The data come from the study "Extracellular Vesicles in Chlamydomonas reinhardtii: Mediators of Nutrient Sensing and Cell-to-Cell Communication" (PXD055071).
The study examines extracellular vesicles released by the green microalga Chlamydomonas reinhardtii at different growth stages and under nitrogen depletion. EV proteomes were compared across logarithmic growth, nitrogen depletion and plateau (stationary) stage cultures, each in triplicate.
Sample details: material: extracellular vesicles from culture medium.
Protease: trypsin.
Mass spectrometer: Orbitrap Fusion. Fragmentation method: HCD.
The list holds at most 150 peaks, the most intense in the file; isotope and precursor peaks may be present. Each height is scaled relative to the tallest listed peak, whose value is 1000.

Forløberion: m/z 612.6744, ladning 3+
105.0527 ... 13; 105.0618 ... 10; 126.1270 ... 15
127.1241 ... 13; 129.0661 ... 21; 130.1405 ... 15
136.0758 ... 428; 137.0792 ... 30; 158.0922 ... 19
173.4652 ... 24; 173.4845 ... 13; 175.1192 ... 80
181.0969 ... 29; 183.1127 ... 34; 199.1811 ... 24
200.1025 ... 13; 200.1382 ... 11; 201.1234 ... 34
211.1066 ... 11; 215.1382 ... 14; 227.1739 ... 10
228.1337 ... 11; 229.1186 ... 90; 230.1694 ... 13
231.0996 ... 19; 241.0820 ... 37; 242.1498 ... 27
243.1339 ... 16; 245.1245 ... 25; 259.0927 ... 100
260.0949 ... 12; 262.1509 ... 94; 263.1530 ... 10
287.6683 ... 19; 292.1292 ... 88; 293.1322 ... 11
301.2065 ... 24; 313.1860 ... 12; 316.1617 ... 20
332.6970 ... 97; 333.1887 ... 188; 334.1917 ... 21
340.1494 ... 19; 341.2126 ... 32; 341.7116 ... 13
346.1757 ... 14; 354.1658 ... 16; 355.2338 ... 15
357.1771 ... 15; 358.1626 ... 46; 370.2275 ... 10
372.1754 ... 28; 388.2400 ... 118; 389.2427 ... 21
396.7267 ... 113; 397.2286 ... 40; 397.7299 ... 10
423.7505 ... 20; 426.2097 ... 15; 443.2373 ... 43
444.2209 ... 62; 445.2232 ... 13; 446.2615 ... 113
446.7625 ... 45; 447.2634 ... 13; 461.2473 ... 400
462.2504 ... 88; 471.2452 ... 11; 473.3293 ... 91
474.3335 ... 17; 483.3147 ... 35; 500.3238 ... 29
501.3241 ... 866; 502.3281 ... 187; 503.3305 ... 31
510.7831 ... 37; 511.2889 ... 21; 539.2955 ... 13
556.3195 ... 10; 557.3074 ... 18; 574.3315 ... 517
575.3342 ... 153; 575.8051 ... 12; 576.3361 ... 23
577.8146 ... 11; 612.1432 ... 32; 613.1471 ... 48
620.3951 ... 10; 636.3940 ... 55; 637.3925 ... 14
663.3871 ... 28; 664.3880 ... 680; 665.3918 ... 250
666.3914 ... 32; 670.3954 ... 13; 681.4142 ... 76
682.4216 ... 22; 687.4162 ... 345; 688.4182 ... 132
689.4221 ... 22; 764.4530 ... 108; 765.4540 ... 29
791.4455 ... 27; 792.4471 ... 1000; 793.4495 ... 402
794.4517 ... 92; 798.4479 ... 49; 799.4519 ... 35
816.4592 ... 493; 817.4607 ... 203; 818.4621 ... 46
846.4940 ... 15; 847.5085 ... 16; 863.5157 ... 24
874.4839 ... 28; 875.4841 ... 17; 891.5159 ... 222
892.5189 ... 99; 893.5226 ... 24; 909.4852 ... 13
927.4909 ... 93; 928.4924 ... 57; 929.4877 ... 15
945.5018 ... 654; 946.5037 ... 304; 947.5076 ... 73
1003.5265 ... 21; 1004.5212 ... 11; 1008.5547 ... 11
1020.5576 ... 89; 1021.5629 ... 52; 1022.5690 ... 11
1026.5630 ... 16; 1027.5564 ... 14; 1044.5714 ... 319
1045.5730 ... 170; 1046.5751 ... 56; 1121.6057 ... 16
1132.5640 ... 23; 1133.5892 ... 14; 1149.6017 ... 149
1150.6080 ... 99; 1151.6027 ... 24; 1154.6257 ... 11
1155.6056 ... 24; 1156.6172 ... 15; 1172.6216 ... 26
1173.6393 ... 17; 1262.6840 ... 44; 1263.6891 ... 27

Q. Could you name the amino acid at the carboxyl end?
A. Residue: arginine (R).

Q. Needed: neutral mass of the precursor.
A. It comes to 1835.001 Da, via (m/z − 1.00728) × 3.

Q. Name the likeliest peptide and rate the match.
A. [+229.1629]-ASIYQVEELIQASR
Certainty: 99%

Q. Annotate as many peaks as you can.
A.
126.1270 → reporter
127.1241 → reporter
130.1405 → reporter
136.0758 → immonium Y
137.0792 → immonium Y M+1
158.0922 → y1-NH3
175.1192 → y1
183.1127 → internal SI-H2O
199.1811 → internal LI-CO
200.1025 → internal QA
200.1382 → internal QV-CO
201.1234 → internal SI
211.1066 → internal VE-H2O
215.1382 → internal EL-CO
227.1739 → internal LI
228.1337 → internal QV
229.1186 → internal VE
230.1694 → whole tag
231.0996 → internal EE-CO
241.0820 → internal EE-H2O
242.1498 → internal IQ
243.1339 → internal EL
245.1245 → y2-NH3
259.0927 → internal EE
260.0949 → internal EE M+1
262.1509 → y2
263.1530 → y2 M+1
287.6683 → y5²⁺
292.1292 → internal YQ
293.1322 → internal YQ M+1
301.2065 → b1
313.1860 → internal IQA
316.1617 → y3-NH3
333.1887 → y3
334.1917 → y3 M+1
340.1494 → internal VEE-H2O
354.1658 → internal EEL-H2O
355.2338 → internal LIQ
357.1771 → internal QVE
358.1626 → internal VEE
370.2275 → b2-H2O
372.1754 → internal EEL
388.2400 → b2
389.2427 → b2 M+1
443.2373 → y4-H2O
444.2209 → y4-NH3
445.2232 → y4-NH3 M+1
461.2473 → y4
462.2504 → y4 M+1
471.2452 → internal VEEL
473.3293 → a3
474.3335 → a3 M+1
483.3147 → b3-H2O
501.3241 → b3
502.3281 → b3 M+1
503.3305 → b3 M+2
556.3195 → y5-H2O
557.3074 → y5-NH3
574.3315 → y5
575.3342 → y5 M+1
576.3361 → y5 M+2
577.8146 → y10-H2O²⁺
636.3940 → a4
637.3925 → a4 M+1
664.3880 → b4
665.3918 → b4 M+1
666.3914 → b4 M+2
670.3954 → y6-NH3
687.4162 → y6
688.4182 → y6 M+1
689.4221 → y6 M+2
764.4530 → a5
765.4540 → a5 M+1
792.4471 → b5
793.4495 → b5 M+1
794.4517 → b5 M+2
798.4479 → y7-H2O
799.4519 → y7-H2O M+1
816.4592 → y7
817.4607 → y7 M+1
818.4621 → y7 M+2
863.5157 → a6
874.4839 → b6-NH3
875.4841 → b6-NH3 M+1
891.5159 → b6
892.5189 → b6 M+1
893.5226 → b6 M+2
927.4909 → y8-H2O
928.4924 → y8-H2O M+1
929.4877 → y8-H2O M+2
945.5018 → y8
946.5037 → y8 M+1
947.5076 → y8 M+2
1003.5265 → b7-NH3
1004.5212 → b7-NH3 M+1
1020.5576 → b7
1021.5629 → b7 M+1
1022.5690 → b7 M+2
1026.5630 → y9-H2O
1044.5714 → y9
1045.5730 → y9 M+1
1046.5751 → y9 M+2
1121.6057 → a8
1132.5640 → b8-NH3
1149.6017 → b8
1150.6080 → b8 M+1
1151.6027 → b8 M+2
1154.6257 → y10-H2O
1155.6056 → y10-NH3
1156.6172 → y10-NH3 M+1
1172.6216 → y10
1262.6840 → b9
1263.6891 → b9 M+1

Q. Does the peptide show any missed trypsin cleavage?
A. No site was missed.

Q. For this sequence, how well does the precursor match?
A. Error +1.2 ppm vs. calculated m/z 612.6737.

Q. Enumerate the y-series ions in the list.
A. y1, y2, y3, y4, y5, y6, y7, y8, y9 and y10.

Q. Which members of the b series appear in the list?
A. b1, b2, b3, b4, b5, b6, b7, b8 and b9.